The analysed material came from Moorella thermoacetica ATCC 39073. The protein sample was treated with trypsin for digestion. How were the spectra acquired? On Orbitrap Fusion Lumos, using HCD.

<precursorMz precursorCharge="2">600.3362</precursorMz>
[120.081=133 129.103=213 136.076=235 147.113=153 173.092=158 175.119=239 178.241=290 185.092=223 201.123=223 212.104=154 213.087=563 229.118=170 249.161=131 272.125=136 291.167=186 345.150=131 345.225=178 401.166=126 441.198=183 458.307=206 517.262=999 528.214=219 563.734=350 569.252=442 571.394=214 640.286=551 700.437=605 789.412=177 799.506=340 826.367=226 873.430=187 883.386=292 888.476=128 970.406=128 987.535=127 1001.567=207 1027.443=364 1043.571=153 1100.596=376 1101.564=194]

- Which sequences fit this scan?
  VGDEVEIIGLR, 0.99

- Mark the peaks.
  175.12 [y(1)], 345.23 [y(3)], 458.31 [y(4)], 571.39 [y(5)], 700.44 [y(6)], 799.51 [y(7)], 1043.57 [y(9)], 1100.60 [y(10)], 272.13 [b(3)], 401.17 [b(4)], 129.10 [a(2)]

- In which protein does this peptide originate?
  Elongation factor Tu (tuf, Q2RFP5), residues 244 to 254 (shared; other genes: 1).